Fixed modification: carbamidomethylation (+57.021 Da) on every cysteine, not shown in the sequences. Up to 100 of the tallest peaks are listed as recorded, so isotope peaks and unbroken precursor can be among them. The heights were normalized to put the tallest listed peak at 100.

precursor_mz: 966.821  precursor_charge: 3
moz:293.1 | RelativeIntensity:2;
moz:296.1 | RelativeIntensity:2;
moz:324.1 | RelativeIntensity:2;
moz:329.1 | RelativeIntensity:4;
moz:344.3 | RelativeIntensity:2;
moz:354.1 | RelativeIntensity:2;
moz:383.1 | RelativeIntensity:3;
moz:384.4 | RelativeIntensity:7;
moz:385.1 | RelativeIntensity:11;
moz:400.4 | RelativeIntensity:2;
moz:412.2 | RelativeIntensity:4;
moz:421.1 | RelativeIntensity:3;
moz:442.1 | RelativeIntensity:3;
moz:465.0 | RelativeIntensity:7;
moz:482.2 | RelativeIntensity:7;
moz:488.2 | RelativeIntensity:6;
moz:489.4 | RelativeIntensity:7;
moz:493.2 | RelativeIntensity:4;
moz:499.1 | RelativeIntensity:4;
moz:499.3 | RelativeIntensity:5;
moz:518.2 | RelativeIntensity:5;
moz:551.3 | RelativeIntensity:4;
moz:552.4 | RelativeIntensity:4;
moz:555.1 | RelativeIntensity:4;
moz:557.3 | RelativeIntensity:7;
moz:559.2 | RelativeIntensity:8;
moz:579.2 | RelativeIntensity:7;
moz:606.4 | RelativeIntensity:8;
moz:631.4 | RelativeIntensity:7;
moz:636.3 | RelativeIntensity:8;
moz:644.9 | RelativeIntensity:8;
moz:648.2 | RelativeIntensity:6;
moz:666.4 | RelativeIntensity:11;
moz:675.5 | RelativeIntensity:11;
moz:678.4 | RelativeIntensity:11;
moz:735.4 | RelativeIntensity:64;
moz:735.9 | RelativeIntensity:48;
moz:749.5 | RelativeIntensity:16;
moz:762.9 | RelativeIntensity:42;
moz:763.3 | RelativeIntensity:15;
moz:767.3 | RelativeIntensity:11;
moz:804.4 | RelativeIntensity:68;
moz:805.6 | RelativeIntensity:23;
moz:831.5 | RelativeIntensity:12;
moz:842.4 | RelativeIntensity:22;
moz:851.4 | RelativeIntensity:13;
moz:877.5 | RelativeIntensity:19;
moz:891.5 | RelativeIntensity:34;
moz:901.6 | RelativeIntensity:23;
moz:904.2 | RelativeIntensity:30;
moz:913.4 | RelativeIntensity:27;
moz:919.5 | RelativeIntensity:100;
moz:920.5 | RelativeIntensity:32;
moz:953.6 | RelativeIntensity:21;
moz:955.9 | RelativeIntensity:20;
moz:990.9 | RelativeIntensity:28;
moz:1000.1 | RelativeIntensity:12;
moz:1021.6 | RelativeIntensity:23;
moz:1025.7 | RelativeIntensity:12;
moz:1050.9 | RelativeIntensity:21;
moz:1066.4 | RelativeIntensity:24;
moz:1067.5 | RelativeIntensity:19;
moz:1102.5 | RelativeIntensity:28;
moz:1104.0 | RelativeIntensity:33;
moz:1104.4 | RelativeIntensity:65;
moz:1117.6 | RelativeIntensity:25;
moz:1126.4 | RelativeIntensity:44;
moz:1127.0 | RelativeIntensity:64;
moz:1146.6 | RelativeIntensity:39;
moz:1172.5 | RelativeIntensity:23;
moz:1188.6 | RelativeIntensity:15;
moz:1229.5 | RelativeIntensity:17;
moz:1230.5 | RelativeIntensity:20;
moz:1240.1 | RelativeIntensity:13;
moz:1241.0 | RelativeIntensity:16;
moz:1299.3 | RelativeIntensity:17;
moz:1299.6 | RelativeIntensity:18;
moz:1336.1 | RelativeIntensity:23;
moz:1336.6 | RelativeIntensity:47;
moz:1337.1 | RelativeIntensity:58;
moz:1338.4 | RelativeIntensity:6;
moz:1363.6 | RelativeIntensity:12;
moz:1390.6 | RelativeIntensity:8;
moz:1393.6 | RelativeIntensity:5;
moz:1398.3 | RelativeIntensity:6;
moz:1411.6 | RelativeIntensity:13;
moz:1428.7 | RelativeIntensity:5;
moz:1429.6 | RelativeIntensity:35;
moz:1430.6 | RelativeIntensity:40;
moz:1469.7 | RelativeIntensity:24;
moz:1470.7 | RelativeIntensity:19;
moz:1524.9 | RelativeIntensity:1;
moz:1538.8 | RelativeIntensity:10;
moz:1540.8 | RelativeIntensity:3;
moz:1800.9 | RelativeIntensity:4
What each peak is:
442.1 b_5
489.4 y_4
557.3 b_6
735.4 y_13++
804.4 y_7
842.4 b_9
913.4 b_10
919.5 y_8
920.5 y_8 13C
990.9 b_20++
1146.6 y_10
1229.5 b_13
1299.6 b_14-NH3
1363.6 y_26++
1411.6 b_15-H2O
1429.6 b_15
1430.6 b_15 13C
1469.7 y_13
1470.7 y_13 13C
Call: TAPTADPGMASTQSLPLINLDPAFWGAR
Certainty: confident
Mods: none
Chemical formula: C129H200N34O40S
Matched intensity: 33%
Bond coverage: 11 of 27
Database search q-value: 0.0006
Measured neutral mass: 2897.441 Da

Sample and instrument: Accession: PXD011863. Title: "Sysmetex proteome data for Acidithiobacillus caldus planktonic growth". Sample source (organism): Acidithiobacillus caldus. Sample details: material: planktonic cells. Protein digestion was performed with trypsin. Recorded on LTQ Orbitrap Elite. MS2 resolution: low (0.5 m/z tolerance).